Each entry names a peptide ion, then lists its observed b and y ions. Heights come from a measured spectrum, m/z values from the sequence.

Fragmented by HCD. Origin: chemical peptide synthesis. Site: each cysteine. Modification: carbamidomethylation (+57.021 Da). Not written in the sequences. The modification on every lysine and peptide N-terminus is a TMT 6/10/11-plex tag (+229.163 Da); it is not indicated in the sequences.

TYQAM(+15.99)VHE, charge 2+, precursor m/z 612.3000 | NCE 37
• 285.12, 100 y2
• 331.22, 11 b1
• 384.19, 9 y3
• 494.28, 12 b2
• 531.22, 1 y4
• 538.77, 5 b7++
• 602.26, 1 y5
• 622.34, 30 b3
• 693.38, 64 b4
• 840.41, 37 b5
• 939.48, 16 b6

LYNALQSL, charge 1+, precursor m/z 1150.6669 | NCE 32
• 343.25, 54 b1
• 347.19, 3 y3
• 506.32, 42 b2
• 620.36, 68 b3
• 691.40, 100 b4
• 804.48, 80 b5
• 932.54, 66 b6
• 1019.57, 18 b7

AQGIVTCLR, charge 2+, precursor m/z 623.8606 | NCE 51
• 175.12, 70 y1
• 275.14, 2 y4++
• 288.20, 11 y2
• 301.21, 39 b1
• 381.22, 2 y6++
• 429.27, 38 b2
• 448.23, 6 y3
• 486.29, 100 b3
• 549.28, 5 y4
• 599.37, 48 b4
• 648.35, 2 y5
• 698.44, 12 b5
• 761.43, 1 y6
• 799.49, 2 b6
• 818.46, 2 y7

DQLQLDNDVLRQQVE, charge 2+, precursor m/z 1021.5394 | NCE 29
• 148.06, 4 y1
• 247.13, 5 y2
• 345.20, 100 b1
• 375.19, 4 y3
• 473.26, 59 b2
• 503.25, 4 y4
• 586.34, 54 b3
• 659.35, 20 y5
• 714.40, 66 b4
• 770.42, 38 b11++
• 772.43, 15 y6
• 827.48, 31 b5
• 834.45, 18 b12++
• 871.50, 99 y7
• 898.48, 81 b13++
• 942.51, 99 b6
• 948.01, 82 b14++
• 986.53, 10 y8
• 1056.55, 9 b7
• 1100.57, 87 y9
• 1171.58, 62 b8
• 1215.60, 20 y10
• 1270.65, 16 b9
• 1328.68, 21 y11
• 1383.73, 12 b10
• 1456.74, 15 y12
• 1569.82, 10 y13
• 1697.88, 14 y14
• 1795.95, 2 b13

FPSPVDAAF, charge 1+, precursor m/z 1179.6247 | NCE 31
• 377.24, 64 b1
• 474.29, 7 b2
• 561.32, 38 b3
• 619.31, 19 y6
• 706.34, 2 y7
• 757.44, 18 b5
• 803.39, 30 y8
• 872.47, 100 b6
• 943.51, 29 b7
• 1014.55, 25 b8

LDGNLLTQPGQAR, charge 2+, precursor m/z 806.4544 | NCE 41
• 175.12, 63 y1
• 246.16, 11 y2
• 343.25, 34 b1
• 374.21, 5 y3
• 431.24, 5 y4
• 458.28, 76 b2
• 515.30, 18 b3
• 528.29, 61 y5
• 629.35, 100 b4
• 656.35, 12 y6
• 742.43, 70 b5
• 757.40, 18 y7
• 855.51, 32 b6
• 870.48, 15 y8
• 956.56, 13 b7
• 983.56, 9 y9
• 1084.62, 8 b8
• 1097.61, 5 y10
• 1154.63, 53 y11
• 1269.65, 15 y12

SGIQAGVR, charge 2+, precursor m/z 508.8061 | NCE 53
• 175.12, 100 y1
• 274.19, 6 y2
• 317.20, 24 b1
• 331.21, 8 y3
• 374.22, 82 b2
• 402.25, 11 y4
• 487.31, 77 b3
• 530.30, 5 y5
• 615.37, 47 b4
• 686.40, 13 b5
• 700.41, 5 y7
• 743.42, 10 b6